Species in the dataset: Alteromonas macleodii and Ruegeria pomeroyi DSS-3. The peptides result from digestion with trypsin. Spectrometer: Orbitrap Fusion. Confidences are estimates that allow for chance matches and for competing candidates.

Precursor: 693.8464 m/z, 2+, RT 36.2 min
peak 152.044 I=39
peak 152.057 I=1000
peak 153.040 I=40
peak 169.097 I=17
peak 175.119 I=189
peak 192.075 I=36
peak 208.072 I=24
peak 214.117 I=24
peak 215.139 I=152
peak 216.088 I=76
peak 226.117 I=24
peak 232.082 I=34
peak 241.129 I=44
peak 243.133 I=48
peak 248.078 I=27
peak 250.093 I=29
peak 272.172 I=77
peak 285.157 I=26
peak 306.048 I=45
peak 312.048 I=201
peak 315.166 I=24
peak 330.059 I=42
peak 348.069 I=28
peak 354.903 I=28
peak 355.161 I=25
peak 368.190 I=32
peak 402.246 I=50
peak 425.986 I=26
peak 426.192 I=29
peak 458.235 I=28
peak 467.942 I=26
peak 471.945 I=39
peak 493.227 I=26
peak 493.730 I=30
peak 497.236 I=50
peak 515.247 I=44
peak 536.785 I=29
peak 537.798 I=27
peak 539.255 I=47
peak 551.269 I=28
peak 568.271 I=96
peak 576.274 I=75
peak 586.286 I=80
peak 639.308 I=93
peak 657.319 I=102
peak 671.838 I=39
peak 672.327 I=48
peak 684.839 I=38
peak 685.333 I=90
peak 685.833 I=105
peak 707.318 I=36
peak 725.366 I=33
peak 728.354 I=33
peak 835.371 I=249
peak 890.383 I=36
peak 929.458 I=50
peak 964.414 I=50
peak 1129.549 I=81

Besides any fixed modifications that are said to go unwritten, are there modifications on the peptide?
Nope.

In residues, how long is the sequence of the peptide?
Length: 12 residues.

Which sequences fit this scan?
1) TRAEGFGHEVQR (confidence 99%)

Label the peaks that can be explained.
y1 at 175.119, b2-NH3 at 241.129, y3 at 402.246, b4 at 458.235, b9++ at 493.227, b9++ M+1 at 493.730, prec-H2O++ at 684.839, prec-NH3++ at 685.333, prec-NH3++ M+1 at 685.833, y6 at 725.366, y8 at 929.458, y10 at 1129.549